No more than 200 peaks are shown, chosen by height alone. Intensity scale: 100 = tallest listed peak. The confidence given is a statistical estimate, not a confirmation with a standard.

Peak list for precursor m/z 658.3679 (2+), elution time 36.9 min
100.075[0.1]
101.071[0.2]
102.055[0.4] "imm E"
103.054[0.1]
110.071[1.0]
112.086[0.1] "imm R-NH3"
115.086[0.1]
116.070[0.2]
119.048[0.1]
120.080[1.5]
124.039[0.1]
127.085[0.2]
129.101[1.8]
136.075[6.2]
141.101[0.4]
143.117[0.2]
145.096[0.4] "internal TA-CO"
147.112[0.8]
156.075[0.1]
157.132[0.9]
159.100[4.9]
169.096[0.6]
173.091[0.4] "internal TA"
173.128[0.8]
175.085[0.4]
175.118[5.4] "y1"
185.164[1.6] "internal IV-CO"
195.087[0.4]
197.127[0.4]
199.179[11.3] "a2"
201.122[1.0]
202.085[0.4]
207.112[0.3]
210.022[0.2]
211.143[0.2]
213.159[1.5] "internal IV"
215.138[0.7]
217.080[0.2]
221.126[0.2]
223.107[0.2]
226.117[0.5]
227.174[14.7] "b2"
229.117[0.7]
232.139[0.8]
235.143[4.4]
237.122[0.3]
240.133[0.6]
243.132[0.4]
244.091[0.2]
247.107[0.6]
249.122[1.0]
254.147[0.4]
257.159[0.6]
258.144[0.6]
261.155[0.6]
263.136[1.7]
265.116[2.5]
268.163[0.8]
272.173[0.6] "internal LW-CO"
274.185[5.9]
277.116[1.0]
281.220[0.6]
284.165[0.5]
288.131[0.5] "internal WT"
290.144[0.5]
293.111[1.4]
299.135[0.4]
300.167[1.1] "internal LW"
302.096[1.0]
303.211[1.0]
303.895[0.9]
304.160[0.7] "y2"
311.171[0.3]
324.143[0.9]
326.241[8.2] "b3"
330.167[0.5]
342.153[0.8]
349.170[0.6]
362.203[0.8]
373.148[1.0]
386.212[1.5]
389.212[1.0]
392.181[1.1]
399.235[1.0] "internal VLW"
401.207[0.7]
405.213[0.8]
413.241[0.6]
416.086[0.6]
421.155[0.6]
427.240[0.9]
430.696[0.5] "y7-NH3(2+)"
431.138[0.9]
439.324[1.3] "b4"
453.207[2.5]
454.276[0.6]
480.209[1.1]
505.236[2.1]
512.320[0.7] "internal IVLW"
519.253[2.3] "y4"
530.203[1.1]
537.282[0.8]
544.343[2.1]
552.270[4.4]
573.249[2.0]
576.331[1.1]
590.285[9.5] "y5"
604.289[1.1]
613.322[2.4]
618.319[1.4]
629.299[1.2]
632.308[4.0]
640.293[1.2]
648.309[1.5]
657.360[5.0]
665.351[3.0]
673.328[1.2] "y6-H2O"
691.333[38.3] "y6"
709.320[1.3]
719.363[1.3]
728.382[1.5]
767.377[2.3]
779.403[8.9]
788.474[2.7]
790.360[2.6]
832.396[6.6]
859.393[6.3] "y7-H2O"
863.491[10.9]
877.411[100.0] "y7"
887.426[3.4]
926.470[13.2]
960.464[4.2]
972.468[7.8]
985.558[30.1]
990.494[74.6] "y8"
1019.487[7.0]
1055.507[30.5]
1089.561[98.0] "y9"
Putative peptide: IIVLWTANTER
Confidence: near certain
Error: -6.3 ppm
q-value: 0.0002
Source protein: inositol-3-phosphate synthase (PPAR00522_LOCUS19933, A0A7S0VHK9)
Residues: 222-232
Observed mass: 1314.721 Da

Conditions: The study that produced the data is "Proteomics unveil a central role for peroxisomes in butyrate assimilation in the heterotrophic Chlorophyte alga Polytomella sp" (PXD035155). The biological material was derived from Polytomella sp. SAG 198.80. Enzyme used for proteolysis: trypsin. Analysis was carried out on Q Exactive HF.